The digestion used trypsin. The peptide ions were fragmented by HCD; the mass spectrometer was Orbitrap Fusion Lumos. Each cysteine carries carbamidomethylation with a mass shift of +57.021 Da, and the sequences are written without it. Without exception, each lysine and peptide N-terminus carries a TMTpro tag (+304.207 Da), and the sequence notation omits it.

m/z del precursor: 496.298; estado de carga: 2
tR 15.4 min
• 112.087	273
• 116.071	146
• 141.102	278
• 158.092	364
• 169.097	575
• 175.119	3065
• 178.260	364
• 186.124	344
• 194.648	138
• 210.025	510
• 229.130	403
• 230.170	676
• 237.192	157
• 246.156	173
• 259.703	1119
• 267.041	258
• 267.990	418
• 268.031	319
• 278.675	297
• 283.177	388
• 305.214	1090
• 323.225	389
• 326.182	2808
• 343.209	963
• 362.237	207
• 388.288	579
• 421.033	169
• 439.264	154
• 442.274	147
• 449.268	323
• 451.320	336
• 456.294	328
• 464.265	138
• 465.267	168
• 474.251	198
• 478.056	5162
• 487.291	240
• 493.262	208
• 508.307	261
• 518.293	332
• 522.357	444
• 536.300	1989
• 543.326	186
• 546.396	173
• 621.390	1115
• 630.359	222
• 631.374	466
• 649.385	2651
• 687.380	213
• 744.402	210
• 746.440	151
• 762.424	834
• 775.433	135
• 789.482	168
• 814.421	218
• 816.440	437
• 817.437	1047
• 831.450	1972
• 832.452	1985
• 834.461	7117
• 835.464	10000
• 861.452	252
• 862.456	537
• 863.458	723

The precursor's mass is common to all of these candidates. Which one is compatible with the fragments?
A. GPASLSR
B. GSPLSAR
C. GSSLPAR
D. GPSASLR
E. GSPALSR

C

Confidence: 0.99
Assignments: [(112.087, "imm(R-17)"), (158.092, "y1-17"), (175.119, "y1"), (229.130, "y2-17"), (246.156, "y2"), (305.214, "cleaved tag"), (326.182, "y3-17"), (343.209, "y3"), (362.237, "b1"), (439.264, "y4-17"), (449.268, "b2"), (456.294, "y4"), (487.291, "precursor-18^2+"), (508.307, "a3"), (518.293, "b3-18"), (536.300, "b3"), (543.326, "y5"), (621.390, "a4"), (630.359, "y6"), (631.374, "b4-18"), (649.385, "b4"), (746.440, "b5")]